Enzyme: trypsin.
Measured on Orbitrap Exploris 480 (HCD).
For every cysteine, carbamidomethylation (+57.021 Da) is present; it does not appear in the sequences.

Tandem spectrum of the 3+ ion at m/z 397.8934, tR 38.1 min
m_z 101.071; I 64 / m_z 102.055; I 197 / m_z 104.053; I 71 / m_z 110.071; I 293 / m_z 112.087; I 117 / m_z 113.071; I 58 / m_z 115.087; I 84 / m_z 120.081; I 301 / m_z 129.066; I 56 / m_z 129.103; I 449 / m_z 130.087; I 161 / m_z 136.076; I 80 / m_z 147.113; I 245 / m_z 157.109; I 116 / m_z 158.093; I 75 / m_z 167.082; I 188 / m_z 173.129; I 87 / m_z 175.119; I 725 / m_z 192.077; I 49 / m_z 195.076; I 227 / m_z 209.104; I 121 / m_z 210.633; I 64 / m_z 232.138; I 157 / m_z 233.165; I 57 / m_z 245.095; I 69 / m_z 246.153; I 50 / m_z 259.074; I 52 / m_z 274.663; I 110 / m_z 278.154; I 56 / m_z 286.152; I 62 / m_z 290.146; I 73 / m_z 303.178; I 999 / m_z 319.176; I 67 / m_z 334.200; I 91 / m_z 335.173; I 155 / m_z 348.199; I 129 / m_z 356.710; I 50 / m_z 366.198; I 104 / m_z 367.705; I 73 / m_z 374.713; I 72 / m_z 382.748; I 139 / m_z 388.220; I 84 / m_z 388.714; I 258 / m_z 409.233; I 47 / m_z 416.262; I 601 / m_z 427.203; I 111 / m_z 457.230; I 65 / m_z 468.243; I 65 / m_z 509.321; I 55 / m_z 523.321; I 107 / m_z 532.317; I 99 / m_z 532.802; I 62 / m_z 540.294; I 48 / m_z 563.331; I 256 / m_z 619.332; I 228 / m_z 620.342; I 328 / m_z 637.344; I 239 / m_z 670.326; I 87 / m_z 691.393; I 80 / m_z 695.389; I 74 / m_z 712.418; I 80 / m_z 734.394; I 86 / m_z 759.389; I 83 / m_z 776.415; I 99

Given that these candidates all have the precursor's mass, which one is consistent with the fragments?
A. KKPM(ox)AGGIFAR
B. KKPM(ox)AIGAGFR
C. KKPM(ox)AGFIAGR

Answer: C, KKPM(ox)AGFIAGR.

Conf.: high
Peak annotations: internal-AG-CO = 101.071 | imm M = 104.053 | imm R-NH3 = 112.087 | imm F = 120.081 | internal-AG = 129.066 | b2++ = 129.103 | y1-H2O = 157.109 | y1-NH3 = 158.093 | y1 = 175.119 | y2 = 232.138 | internal-PM(ox) = 245.095 | b5-NH3++ = 278.154 | y3-NH3 = 286.152 | y3 = 303.178 | b7++ = 388.714 | y4 = 416.262 | y9++ = 468.243 | y5 = 563.331 | y7 = 691.393 | b7-CH4SO = 712.418 | b7-NH3 = 759.389 | b7 = 776.415